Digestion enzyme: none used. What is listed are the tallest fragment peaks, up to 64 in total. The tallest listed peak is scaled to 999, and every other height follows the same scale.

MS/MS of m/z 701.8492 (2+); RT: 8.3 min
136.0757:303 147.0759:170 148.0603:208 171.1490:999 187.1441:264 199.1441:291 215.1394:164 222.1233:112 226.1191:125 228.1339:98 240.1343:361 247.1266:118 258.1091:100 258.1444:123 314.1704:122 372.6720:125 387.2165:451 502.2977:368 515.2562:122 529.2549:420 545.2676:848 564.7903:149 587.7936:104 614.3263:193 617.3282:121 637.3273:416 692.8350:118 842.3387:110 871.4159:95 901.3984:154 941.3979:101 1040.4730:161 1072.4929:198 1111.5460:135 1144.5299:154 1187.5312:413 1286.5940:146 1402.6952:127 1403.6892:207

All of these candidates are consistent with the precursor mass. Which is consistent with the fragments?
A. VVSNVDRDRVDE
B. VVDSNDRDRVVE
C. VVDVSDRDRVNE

B = VVDSNDRDRVVE. b and y ions that find a matching peak: 3 for A, 10 for B and 4 for C.

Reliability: confident, 99%
Peak labels: 148.0603 is y1, 247.1266 is y2, 502.2977 is y4, 617.3282 is y5, 387.2165 is y6^2, 545.2676 is y9^2, 199.1441 is b2, 314.1704 is b3, 901.3984 is b8, 529.2549 is b9^2, 1072.4929 is y9-17, 1187.5312 is y10-17, 1286.5940 is y11-17, 1040.4730 is b9-17, 171.1490 is a2, 1402.6952 is p, 1403.6892 is p M+1